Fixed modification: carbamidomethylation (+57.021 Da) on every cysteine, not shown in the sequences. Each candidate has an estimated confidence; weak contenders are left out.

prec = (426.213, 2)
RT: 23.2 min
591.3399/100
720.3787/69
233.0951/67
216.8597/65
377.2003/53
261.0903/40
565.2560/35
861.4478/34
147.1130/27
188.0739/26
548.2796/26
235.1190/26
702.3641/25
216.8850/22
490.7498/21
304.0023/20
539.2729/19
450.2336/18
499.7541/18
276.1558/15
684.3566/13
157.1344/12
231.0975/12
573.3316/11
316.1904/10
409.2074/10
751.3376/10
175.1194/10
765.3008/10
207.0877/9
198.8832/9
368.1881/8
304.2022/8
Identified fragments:
147.11,y1
231.10,int. ET
233.10,a2
261.09,b2
276.16,y2
377.20,y3
591.34,y5
702.36,y6-H2O
720.38,y6
Peptide matches:
1. METITEK (prob. 95%)
Formula: C35H62N8O14S | Calculated mass: 850.4106 Da | Intensity explained: 48% | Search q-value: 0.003 | Protein: Uncharacterized protein isoform X1 (LOC100001114, A0AC58ISR3) | Position in protein: 605-611 | Observed mass: 850.411 Da | Residues whose order the peaks leave open: T3-I4

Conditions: Sample: Danio rerio. Experimental condition: material: photoreceptor outer segments (retina); genotype: bbs1 knockout; time: adult, 5 months; extract: sucrose gradient enriched outer segments. Peptides were generated by digestion with trypsin. The peptide ions were fragmented by HCD; the mass spectrometer was Q Exactive HF.